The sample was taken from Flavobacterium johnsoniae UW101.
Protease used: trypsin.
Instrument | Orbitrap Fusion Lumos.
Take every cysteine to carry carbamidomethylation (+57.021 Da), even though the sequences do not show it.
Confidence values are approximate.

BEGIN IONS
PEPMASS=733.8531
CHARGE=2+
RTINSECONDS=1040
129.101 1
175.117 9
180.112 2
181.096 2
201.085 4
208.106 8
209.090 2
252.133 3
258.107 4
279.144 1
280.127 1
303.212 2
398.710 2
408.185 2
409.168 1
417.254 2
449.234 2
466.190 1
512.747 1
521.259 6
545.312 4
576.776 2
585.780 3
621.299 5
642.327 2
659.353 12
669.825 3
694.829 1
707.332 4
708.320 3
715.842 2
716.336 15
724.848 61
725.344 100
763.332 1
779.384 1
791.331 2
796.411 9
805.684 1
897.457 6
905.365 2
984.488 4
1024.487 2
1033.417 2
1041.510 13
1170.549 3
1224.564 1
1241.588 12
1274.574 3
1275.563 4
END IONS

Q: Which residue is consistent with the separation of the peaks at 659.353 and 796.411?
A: Delta = 137.058; match: histidine (H) (residue mass 137.059).

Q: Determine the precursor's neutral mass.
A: The expression (m/z − 1.00728) × 2 evaluates to 1465.692 Da.

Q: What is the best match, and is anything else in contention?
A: QPAEGSTHNQNKR [99%]

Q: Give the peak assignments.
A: 175.117 (y1), 201.085 (AE internal), 208.106 (b2-H2O), 209.090 (b2-NH3), 258.107 (AEG internal), 279.144 (b3-H2O), 280.127 (b3-NH3), 303.212 (y2), 398.710 (y6++), 408.185 (b4-H2O), 409.168 (b4-NH3), 417.254 (y3), 449.234 (y7++), 466.190 (b5-NH3), 512.747 (y9-NH3++), 521.259 (y9++), 545.312 (y4), 576.776 (y10-H2O++), 585.780 (y10++), 621.299 (y11++), 642.327 (y5-NH3), 659.353 (y5), 669.825 (y12++), 724.848 (prec-H2O++), 725.344 (prec-NH3++), 779.384 (y6-NH3), 791.331 (b8-NH3), 796.411 (y6), 897.457 (y7), 905.365 (b9-NH3), 984.488 (y8), 1024.487 (y9-NH3), 1033.417 (b10-NH3), 1041.510 (y9), 1170.549 (y10), 1224.564 (y11-NH3), 1241.588 (y11), 1274.574 (b12-H2O), 1275.563 (b12-NH3)

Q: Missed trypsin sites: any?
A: 1, on the C-terminal side of K12.

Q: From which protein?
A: Large ribosomal subunit protein uL15 (rplO, A5FN02), residues 7 to 19.